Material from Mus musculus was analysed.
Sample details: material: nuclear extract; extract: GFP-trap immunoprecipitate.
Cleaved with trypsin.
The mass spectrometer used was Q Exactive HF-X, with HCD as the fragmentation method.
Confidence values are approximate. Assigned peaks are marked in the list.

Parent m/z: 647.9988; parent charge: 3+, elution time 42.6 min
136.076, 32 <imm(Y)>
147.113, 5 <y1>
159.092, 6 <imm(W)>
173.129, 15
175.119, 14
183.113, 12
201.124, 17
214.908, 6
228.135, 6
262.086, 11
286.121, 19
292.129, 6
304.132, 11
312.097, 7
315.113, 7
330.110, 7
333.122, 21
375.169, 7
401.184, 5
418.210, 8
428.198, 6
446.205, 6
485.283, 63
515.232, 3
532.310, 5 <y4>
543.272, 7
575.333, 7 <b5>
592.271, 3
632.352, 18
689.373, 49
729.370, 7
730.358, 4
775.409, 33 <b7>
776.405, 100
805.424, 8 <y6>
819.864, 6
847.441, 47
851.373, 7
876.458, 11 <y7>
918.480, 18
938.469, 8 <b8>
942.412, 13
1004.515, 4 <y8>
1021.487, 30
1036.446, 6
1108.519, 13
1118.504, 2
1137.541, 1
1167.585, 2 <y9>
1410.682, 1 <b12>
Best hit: RLGTFAEYQASWKEQK 0.90
Modified residues: none | Chemical formula: C88H132N24O26 | Calculated monoisotopic mass: 1940.9745 Da | Matched intensity: 17% | Bonds covered: 7 of 15 | From protein: Protein Shroom2 (Shroom2, A2ALU4)